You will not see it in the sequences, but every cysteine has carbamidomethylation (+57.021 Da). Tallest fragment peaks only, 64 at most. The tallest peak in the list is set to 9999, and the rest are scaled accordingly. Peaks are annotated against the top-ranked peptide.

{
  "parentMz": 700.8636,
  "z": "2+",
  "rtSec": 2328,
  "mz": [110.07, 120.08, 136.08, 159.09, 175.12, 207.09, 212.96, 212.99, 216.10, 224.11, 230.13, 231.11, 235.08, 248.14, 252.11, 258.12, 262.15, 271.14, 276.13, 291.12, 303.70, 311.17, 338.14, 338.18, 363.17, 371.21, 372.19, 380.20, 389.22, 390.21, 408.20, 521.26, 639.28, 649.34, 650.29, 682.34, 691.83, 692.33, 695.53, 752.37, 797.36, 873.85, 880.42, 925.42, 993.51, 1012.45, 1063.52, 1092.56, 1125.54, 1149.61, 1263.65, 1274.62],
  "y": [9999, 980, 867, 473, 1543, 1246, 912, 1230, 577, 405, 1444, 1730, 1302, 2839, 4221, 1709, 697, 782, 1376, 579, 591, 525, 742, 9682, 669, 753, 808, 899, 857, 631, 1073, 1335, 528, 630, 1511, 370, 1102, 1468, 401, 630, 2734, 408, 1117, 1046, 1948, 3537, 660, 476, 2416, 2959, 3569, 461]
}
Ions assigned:
175.12  y1
338.18  y2
639.28  y4
752.37  y5
880.42  y6
993.51  y7
1092.56  y8
1149.61  y9
1263.65  y10
252.11  b2
408.20  b4
649.34  b6
1063.52  b9
235.08  b2-NH3
291.12  b3-H2O
224.11  a2
380.20  a4
692.33  prec-NH3++
271.14  internal NGV
110.07  immonium H
136.08  immonium Y
159.09  immonium W
Peptide call: HNGVIQLWDYR
Confidence: 90%
Modified residues: none | Error: +9.2 ppm | Cleavages seen: 9 of 10 | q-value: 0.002 | From protein: Coatomer subunit alpha (COPA, P53621) | Protein positions: 29-39

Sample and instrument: Material from Homo sapiens was analysed. Experimental condition: material: nuclear extract; genotype: doxycycline-inducible 3xFlag-VCX3A; extract: anti-Flag immunoprecipitate. The peptides come from proteins digested with trypsin. MS/MS on Q Exactive HF, fragmentation by HCD.